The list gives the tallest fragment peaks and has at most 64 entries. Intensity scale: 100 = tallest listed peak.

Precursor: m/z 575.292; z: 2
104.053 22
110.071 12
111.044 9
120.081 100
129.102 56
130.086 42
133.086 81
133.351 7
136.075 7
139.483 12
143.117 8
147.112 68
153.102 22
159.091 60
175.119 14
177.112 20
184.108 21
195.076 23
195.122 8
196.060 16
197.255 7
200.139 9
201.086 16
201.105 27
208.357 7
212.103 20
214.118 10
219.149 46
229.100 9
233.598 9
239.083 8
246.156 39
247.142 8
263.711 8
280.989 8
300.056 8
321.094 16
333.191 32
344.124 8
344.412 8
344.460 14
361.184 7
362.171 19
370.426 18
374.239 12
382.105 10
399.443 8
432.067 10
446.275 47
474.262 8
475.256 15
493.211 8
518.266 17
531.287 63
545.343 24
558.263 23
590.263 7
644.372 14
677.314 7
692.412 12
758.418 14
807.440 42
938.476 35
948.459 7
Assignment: NPMDFVLWK
Probability correct: 99%
Mods: none | Chemical formula: C55H80N12O13S | Calculated monoisotopic mass: 1148.5689 Da | Intensity explained: 57% | Bonds covered: 8 of 8 | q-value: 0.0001 | Residues the ladder does not order: none
Assignments: 147.112 (y1) | 333.191 (y2) | 446.275 (y3) | 545.343 (y4) | 692.412 (y5) | 807.440 (y6) | 938.476 (y7) | 518.266 (y8++) | 212.103 (b2) | 129.102 (y1-H2O) | 130.086 (y1-NH3) | 195.076 (b2-NH3) | 184.108 (a2) | 201.105 (internal PM-CO) | 219.149 (internal FV-CO) | 229.100 (internal PM) | 247.142 (internal FV) | 344.124 (internal PMD) | 362.171 (internal DFV) | 475.256 (internal DFVL) | 493.211 (internal MDFV) | 590.263 (internal PMDFV) | 104.053 (imm. M) | 120.081 (imm. F) | 159.091 (imm. W)

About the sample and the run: Recorded for this sample: material: cell-free expression reaction (PURE system); time: 16 h at 37 °C; extract: tryptic digest. Proteolysis was carried out with trypsin. Note that the instrument was Q Exactive.